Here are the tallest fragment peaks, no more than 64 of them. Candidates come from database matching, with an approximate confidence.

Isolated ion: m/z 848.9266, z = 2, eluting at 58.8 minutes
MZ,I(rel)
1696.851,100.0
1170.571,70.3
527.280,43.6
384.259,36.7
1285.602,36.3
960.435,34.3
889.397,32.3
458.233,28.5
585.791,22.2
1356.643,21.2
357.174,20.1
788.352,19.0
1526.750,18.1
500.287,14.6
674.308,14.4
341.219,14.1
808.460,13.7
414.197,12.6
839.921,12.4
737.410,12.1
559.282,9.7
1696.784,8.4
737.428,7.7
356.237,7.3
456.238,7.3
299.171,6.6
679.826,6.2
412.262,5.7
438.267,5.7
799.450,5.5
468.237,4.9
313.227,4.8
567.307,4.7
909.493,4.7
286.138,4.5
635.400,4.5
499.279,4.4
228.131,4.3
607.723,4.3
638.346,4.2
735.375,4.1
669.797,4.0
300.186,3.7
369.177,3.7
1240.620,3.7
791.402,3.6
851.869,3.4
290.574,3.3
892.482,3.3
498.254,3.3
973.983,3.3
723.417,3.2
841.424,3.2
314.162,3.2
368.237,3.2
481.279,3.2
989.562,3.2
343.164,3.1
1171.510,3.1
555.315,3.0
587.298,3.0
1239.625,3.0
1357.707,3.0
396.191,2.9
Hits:
1. GLGIADPIATNDTPEGR (confident, 99%)
Modified residues: none; Monoisotopic mass: 1695.8428 Da; Error: -2.4 ppm; Explained intensity: 75%; From protein: Outer membrane protein OmpA (SAMN05444388_103241, A0A1M5KWV7); Location: 189-205; Species: Flavobacterium johnsoniae; Precursor neutral mass: 1695.839 Da
Fragment annotation: b3 228.13, b4 341.22, internal GIAD 357.17, a5 384.26, b5 412.26, y4 458.23, b6 527.28, y5 559.28, y11^2 585.79, y6 674.31, y14^2 735.38, b8 737.43, y7 788.35, b9 808.46, prec-H2O^2 839.92, y8 889.40, b10 909.49, y9 960.44, y11 1170.57, b13 1239.63, b13 M+1 1240.62, y12 1285.60, y13 1356.64, y15 1526.75, prec 1696.85

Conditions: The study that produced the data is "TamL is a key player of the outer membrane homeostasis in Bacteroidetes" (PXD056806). Species sampled: Flavobacterium johnsoniae. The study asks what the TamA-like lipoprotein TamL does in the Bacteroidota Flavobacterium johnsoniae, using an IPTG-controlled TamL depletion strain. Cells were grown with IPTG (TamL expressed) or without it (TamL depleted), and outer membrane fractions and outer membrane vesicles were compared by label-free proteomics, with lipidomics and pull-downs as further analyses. Recorded for this sample: medium: CYE medium. Proteins were digested with trypsin. The instrument was timsTOF Pro.